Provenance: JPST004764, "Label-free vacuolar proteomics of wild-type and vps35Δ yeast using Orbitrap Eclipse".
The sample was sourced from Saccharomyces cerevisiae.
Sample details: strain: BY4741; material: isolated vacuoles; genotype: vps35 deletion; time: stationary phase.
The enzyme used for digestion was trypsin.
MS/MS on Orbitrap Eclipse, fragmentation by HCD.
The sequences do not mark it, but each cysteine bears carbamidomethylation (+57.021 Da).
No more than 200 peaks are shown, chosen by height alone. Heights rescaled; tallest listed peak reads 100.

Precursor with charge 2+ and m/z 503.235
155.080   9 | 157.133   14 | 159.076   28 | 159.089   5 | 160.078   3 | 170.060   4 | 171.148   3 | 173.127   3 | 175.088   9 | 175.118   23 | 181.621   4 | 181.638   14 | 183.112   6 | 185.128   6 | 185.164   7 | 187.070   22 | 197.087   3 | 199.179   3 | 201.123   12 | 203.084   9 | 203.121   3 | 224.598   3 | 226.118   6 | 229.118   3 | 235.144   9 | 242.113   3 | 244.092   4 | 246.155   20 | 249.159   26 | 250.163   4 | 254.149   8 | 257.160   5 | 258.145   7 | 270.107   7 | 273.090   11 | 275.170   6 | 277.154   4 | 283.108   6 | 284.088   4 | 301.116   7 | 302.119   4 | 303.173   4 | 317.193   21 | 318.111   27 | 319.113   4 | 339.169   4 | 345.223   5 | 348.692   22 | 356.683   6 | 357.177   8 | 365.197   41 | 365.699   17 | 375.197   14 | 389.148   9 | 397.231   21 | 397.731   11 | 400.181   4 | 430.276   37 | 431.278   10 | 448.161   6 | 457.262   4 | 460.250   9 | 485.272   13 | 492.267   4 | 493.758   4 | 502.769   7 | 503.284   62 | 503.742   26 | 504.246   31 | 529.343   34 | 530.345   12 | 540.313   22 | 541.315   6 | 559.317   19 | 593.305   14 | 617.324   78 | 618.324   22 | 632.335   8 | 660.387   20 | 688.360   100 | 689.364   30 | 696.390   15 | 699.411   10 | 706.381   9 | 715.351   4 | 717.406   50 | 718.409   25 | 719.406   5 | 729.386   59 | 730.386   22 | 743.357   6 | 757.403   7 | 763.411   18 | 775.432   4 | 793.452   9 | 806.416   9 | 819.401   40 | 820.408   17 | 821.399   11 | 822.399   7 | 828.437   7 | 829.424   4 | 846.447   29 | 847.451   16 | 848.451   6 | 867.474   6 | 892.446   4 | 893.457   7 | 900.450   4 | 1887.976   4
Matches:
#1 DAMALEEAR (99%)
Modified residues: none
Theoretical neutral mass: 1004.4597 Da
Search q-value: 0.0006
Protein match: SAGA complex/NuA4 acetyltransferase complex subunit TRA1 (TRA1, P38811)
Fragment matches:
688.360 → y6
617.324 → y5
819.401 → y7
689.364 → y6 M+1
159.076 → a2
318.111 → b3
175.118 → y1
618.324 → y5 M+1
187.070 → b2
246.155 → y2
820.408 → y7 M+1
375.197 → y3
389.148 → b4
319.113 → b3 M+1
160.078 → a2 M+1